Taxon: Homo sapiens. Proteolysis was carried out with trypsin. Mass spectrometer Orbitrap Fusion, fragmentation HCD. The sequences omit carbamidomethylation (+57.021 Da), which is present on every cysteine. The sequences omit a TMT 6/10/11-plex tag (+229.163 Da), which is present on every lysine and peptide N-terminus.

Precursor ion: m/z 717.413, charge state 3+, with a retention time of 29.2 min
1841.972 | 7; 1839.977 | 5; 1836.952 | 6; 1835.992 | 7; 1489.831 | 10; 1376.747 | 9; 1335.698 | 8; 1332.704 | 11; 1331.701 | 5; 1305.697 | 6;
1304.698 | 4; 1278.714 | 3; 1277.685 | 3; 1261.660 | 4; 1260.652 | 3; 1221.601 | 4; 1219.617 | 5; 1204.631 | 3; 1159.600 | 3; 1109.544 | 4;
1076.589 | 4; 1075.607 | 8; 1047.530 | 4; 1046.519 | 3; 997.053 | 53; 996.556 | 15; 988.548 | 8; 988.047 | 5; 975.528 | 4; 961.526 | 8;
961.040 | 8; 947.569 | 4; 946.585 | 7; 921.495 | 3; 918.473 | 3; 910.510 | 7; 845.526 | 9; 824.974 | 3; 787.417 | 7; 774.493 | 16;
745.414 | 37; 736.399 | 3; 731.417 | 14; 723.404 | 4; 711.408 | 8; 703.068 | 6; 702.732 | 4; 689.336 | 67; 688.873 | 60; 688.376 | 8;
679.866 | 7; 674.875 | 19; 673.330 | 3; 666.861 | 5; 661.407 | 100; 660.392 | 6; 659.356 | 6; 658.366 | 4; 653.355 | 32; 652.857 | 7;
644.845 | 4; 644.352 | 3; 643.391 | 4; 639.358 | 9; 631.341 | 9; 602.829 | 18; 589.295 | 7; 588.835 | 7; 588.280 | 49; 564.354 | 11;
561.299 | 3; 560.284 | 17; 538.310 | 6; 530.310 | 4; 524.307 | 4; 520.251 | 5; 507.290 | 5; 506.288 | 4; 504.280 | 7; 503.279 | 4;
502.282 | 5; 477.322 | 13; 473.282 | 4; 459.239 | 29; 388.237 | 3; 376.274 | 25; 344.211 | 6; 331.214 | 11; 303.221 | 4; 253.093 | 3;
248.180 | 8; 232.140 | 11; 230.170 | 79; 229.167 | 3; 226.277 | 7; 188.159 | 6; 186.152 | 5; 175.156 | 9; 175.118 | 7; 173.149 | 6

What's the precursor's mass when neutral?
In daltons, 2149.217, from (m/z − 1.00728) × 3.

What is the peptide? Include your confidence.
TGNSEKETALPSTK
Estimated confidence: almost certain
Other possibilities: n/a

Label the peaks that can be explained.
[(376.274, "y1"), (477.322, "y2"), (564.354, "y3"), (661.407, "y4"), (774.493, "y5"), (845.526, "y6"), (824.974, "y11 2+"), (910.510, "y13 2+"), (331.214, "b1"), (388.237, "b2"), (502.282, "b3"), (1075.607, "b6"), (538.310, "b6 2+"), (602.829, "b7 2+"), (1305.697, "b8"), (653.355, "b8 2+"), (1376.747, "b9"), (688.873, "b9 2+"), (1489.831, "b10"), (745.414, "b10 2+"), (643.391, "y4-H2O"), (644.352, "b8-H2O 2+"), (644.845, "b8-NH3 2+"), (679.866, "b9-H2O 2+"), (303.221, "a1"), (711.408, "prec-H2O 3+"), (230.170, "tag ion")]

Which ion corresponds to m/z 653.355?
m/z 653.355: b8 2+, the first 8 residues (TGNSEKET), charge 2+.

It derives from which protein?
Pre-mRNA 3'-end-processing factor FIP1 (FIP1L1, Q6UN15), residues 241 to 254.